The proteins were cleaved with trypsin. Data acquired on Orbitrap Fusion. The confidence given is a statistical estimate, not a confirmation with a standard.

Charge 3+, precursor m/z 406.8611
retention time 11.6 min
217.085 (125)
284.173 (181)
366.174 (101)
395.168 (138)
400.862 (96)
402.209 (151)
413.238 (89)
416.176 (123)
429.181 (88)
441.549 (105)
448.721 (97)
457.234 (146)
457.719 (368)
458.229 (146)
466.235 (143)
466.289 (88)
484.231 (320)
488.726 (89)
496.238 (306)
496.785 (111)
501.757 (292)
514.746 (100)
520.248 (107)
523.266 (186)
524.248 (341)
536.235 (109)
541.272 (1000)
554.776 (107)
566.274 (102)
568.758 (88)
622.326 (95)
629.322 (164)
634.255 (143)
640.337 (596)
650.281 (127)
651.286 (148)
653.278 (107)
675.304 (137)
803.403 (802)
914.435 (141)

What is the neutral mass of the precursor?
1217.561 Da, calculated as (m/z − 1.00728) × 3.

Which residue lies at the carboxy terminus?
K, that is, lysine.

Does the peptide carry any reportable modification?
None to report.

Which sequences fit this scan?
SEAQYVQEHK 0.99

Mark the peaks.
y2 +HK 284.173, y4 +QE 541.272, y5 +V 640.337, y6 +Y 803.403, y6(2+) 402.209, y7(2+) +Q 466.235, y8(2+) +A 501.757, y9(2+) +E 566.274, b2 +SE 217.085, b4 +AQ 416.176, y4-18 523.266, y4-17 524.248, y5-18 622.326, y7-17 914.435, y7-18(2+) 457.234, y7-17(2+) 457.719, precursor-18(3+) 400.862, internal QEH 395.168

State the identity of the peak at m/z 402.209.
The peak at m/z 402.209 is assigned to y6(2+), which represents the last 6 residues (YVQEHK), charge 2+.

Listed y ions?
y2, y4, y5, y6, y7, y8 and y9.